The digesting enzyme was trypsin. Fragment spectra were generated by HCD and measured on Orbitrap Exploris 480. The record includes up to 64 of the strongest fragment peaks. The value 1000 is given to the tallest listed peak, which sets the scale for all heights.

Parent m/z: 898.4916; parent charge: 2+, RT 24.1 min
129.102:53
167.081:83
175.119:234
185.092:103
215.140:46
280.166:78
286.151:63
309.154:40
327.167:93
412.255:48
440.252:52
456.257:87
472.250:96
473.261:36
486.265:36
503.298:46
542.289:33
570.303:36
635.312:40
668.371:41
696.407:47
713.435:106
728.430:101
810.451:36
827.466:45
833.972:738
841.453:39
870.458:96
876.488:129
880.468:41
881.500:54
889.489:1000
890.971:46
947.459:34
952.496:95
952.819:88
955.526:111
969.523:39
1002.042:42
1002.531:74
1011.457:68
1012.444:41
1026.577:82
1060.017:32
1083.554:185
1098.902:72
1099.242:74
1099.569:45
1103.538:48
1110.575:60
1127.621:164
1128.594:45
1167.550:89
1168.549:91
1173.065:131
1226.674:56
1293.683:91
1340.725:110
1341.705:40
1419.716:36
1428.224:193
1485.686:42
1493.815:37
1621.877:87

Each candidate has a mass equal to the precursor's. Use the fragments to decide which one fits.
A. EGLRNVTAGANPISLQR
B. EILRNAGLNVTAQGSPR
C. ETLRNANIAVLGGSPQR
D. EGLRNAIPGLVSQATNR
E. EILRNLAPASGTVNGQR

A, which is EGLRNVTAGANPISLQR.

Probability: 99%
Ion assignments: 175.119: y1, 286.151: y2-NH3, 456.257: b4, 486.265: y4-NH3, 503.298: y4, 542.289: b11++, 570.303: b5, 696.407: y6-NH3, 713.435: y6, 810.451: y7-NH3, 827.466: y7, 833.972: y16++, 841.453: b8, 880.468: b9-H2O, 881.500: y8-NH3, 889.489: precursor-H2O++, 952.496: b10-NH3, 955.526: y9, 969.523: b10, 1026.577: y10, 1083.554: b11, 1110.575: y11-NH3, 1127.621: y11, 1226.674: y12, 1293.683: b13, 1340.725: y13, 1493.815: b15, 1621.877: b16